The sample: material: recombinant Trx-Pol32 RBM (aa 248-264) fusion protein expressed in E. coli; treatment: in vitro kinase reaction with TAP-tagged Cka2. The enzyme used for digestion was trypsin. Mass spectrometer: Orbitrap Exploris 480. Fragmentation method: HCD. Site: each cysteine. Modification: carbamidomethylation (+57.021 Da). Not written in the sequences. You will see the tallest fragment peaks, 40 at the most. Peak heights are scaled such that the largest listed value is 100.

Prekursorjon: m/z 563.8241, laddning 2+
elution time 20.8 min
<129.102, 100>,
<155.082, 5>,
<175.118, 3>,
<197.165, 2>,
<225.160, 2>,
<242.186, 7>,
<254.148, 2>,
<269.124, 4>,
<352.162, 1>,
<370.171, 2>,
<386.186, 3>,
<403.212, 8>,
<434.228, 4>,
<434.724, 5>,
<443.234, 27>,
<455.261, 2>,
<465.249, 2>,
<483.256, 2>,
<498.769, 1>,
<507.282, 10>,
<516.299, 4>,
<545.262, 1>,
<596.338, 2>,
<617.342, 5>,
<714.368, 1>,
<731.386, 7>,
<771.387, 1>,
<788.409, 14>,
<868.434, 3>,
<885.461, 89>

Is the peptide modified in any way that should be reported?
No, none to report.

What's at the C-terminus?
That is arginine (R).

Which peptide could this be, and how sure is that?
IKPGNTLPMR
Match confidence: near certain
Competing matches: none in contention

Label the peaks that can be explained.
y1 +R 175.118; y3 +PM 403.212; y4 +L 516.299; y5 +T 617.342; y6 +N 731.386; y7 +G 788.409; y8 +P 885.461; y8^2+ 443.234; y9^2+ +K 507.282; b2 +IK 242.186; y3-17 386.186; y7-17 771.387; y8-17 868.434; y8-18^2+ 434.228; y8-17^2+ 434.724; y9-17^2+ 498.769; b2-17 225.160; internal PG 155.082; internal PGN 269.124; internal PGNT 370.171; internal PGNTL 483.256

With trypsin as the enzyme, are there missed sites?
None.

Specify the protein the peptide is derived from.
Large ribosomal subunit protein uL2 (rplB, P60424, Escherichia coli), residues 124 to 133.

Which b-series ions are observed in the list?
b2.